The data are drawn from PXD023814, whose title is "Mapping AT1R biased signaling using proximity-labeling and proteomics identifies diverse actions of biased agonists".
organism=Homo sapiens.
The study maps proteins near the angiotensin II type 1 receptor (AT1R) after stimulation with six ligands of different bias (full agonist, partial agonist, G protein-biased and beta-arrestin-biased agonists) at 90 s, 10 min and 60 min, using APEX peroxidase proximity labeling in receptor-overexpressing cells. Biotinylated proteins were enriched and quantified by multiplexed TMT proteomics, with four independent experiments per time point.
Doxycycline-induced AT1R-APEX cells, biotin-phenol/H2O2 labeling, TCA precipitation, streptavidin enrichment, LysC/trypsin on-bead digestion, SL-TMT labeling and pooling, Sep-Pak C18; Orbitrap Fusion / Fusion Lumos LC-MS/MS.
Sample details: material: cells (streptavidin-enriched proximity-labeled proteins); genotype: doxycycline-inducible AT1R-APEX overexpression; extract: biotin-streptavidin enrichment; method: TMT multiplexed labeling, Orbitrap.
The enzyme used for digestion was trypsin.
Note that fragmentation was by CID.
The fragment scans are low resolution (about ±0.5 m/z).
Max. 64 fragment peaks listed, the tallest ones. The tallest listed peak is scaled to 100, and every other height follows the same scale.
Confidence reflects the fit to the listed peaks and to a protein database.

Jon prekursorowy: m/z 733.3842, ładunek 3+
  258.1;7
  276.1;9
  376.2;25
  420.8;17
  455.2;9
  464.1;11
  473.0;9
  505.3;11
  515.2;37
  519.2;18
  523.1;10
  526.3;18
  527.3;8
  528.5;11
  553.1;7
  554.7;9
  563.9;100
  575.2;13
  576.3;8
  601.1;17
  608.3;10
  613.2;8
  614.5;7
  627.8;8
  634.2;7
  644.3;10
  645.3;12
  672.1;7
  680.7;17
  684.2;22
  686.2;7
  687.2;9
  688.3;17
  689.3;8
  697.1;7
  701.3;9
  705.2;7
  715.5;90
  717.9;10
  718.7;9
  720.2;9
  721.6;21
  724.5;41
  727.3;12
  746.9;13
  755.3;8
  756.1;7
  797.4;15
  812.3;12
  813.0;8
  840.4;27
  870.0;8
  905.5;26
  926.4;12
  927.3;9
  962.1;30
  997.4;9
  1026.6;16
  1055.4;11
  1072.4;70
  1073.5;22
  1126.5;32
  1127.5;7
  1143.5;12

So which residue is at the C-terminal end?
Q = glutamine.

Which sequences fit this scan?
* (tmt)-GDIPDLSQAPSSLLDALEQ (firm)

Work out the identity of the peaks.
276.1 [y2], 515.2 [b3], 554.7 [b9-18(2+)], 563.9 [b9(2+)], 575.2 [y5], 688.3 [y6], 689.3 [y6 13C], 727.3 [b5], 746.9 [b13-18(2+)], 812.3 [b14(2+)], 840.4 [b6], 870.0 [b15(2+)], 905.5 [b16(2+)], 962.1 [b17(2+)], 1026.6 [b18(2+)], 1055.4 [b8], 1072.4 [y10], 1073.5 [y10 13C], 1126.5 [b9], 1127.5 [b9 13C], 1143.5 [y11]

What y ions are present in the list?
y2, y5, y6, y10 and y11.

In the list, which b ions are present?
b3, b5, b6, b8, b9, b14, b15, b16, b17 and b18.

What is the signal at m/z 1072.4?
Ion y10 is the peak at m/z 1072.4: the last 10 residues (PSSLLDALEQ), charge 1+.

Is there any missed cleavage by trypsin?
There are none.